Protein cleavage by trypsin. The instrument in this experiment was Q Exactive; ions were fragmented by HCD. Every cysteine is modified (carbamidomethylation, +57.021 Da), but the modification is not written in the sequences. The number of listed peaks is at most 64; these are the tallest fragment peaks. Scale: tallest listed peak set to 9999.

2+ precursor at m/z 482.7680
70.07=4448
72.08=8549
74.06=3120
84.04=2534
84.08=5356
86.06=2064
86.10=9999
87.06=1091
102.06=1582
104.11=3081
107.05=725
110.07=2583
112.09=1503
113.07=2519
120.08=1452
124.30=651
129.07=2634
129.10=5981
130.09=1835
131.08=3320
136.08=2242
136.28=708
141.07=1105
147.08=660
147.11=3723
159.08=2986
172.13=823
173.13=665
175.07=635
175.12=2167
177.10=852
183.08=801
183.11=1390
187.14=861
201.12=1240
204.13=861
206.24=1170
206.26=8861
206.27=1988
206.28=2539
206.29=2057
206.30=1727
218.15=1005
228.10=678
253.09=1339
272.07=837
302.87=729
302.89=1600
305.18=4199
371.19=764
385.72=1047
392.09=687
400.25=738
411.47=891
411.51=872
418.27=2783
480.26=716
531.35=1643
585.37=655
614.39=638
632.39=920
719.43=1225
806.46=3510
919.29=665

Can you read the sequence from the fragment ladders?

Precursor at m/z 482.7680 and 2+, hence neutral mass 963.521 Da.

Reading from the C-terminal end, the y series starts at water plus a proton (19.018):
y1 147.11: +128.09 = K
y2 218.15: +71.04 = A
y3 305.18: +87.03 = S
y4 418.27: +113.09 = L/I
y5 531.35: +113.08 = L/I
y6 632.39: +101.04 = T
y7 719.43: +87.04 = S
y8 806.46: +87.03 = S
The whole peptide (MH+) lies 158.07 above the last y ion, matching maybe A + S, or G + T; order not shown

So far the sequence reads <gap 158.07>SSTLLSAK, with masses in place of the unread parts. Leu and Ile weigh the same, so both are written L.

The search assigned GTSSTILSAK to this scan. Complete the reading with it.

GT weighs 158.069, for the gap of 158.07.
Its calculated mass is 963.524 Da, and the precursor gives 963.521.

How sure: secure, 99%
Labelled peaks: 147.11 y1, 218.15 y2, 305.18 y3, 418.27 y4, 531.35 y5, 632.39 y6, 719.43 y7, 806.46 y8, 159.08 b2, 129.10 y1-H2O, 130.09 y1-NH3, 201.12 y2-NH3, 400.25 y4-H2O, 614.39 y6-H2O, 141.07 b2-H2O, 228.10 b3-H2O, 131.08 a2, 74.06 imm(T), 84.08 imm(K-NH3), 86.10 imm(L/I)